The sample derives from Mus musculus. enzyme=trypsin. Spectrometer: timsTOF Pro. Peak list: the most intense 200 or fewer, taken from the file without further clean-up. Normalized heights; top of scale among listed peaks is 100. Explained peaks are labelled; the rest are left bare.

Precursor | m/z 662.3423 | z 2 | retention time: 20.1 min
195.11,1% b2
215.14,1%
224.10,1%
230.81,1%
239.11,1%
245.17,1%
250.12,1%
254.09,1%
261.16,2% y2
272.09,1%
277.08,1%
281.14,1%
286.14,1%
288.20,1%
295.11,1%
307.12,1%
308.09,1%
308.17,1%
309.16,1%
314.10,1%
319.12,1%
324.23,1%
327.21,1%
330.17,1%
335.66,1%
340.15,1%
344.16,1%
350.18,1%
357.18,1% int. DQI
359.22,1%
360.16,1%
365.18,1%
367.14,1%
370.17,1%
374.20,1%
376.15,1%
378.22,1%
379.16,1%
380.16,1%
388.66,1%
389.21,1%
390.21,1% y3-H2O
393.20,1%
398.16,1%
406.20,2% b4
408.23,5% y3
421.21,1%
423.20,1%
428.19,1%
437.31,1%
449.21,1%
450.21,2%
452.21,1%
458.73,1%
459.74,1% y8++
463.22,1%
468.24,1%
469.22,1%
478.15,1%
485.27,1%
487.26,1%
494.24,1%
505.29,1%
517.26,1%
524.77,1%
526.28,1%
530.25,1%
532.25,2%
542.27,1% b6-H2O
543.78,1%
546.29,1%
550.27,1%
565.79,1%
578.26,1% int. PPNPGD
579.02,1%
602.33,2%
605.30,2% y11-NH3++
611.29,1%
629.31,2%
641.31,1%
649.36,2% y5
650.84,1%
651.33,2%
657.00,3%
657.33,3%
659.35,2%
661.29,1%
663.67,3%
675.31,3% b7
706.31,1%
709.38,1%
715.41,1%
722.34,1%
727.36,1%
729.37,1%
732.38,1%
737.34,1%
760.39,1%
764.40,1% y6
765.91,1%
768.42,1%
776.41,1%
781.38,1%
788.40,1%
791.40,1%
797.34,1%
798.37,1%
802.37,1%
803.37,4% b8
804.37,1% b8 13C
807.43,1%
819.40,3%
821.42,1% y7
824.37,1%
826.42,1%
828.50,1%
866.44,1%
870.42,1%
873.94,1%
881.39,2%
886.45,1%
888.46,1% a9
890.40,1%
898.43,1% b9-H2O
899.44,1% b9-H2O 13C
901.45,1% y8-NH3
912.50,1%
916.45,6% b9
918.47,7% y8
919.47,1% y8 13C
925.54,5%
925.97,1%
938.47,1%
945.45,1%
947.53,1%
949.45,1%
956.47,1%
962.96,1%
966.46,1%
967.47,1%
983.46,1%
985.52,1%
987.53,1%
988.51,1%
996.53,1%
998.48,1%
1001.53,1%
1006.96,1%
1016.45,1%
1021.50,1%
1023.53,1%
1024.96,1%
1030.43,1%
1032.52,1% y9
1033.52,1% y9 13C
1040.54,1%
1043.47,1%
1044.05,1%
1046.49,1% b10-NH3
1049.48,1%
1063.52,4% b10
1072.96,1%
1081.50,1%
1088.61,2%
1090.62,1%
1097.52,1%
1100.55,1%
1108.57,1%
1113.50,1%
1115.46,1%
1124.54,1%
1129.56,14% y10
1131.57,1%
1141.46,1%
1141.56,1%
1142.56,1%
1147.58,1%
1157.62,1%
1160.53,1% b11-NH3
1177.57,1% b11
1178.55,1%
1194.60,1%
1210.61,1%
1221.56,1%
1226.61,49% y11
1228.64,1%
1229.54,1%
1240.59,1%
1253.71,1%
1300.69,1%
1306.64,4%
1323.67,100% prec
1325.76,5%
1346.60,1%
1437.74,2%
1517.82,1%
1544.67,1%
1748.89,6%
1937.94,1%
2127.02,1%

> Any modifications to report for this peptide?
Negative.

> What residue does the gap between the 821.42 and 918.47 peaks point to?
Taking the difference yields 97.05, in agreement with proline (P), residue mass 97.05.

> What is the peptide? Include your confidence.
PPPNPGDQIFNK
Reliability: confident
Not ruled out: none

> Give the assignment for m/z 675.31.
m/z 675.31 = b7; the first 7 residues (PPPNPGD), charge 1+.

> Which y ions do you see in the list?
y2, y3, y5, y6, y7, y8, y9, y10 and y11.